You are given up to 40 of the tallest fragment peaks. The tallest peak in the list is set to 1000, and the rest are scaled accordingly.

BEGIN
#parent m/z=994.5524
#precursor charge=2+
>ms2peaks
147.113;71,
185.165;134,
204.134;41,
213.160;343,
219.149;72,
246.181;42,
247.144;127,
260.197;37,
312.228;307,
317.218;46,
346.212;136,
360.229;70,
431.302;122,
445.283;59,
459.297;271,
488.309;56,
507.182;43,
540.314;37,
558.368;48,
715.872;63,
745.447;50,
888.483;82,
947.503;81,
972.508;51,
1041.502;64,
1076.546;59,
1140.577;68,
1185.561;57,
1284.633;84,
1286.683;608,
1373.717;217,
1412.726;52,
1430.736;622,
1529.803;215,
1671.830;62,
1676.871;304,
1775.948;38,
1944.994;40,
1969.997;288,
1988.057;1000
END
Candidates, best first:
  IVVFVGSPIESDEKEIVK, probability 0.99
Theoretical neutral mass: 1987.0878 Da
Explained intensity: 66%
Organism: Nematostella vectensis
Stretches of unproven order: I1-V2, P8-I9, S11-D12, E13-K14, E15-I16
Annotated peaks:
147.113: y1+
246.181: y2+
488.309: y4+
745.447: y6+
947.503: y8+
1076.546: y9+
1286.683: y11+
1373.717: y12+
1430.736: y13+
715.872: y13++
1529.803: y14+
1676.871: y15+
1775.948: y16+
213.160: b2+
312.228: b3+
459.297: b4+
558.368: b5+
1412.726: y13-H2O+
185.165: a2+
431.302: a4+
219.149: internal-VF-CO
247.144: internal-VF
346.212: internal-VVF
445.283: internal-VVFV

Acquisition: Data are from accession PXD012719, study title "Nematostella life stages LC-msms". The material is from Nematostella vectensis. The enzyme used for digestion was trypsin. Measured on Q Exactive. Fragment peaks have been charge-reduced to 1+ wherever their charge could be determined.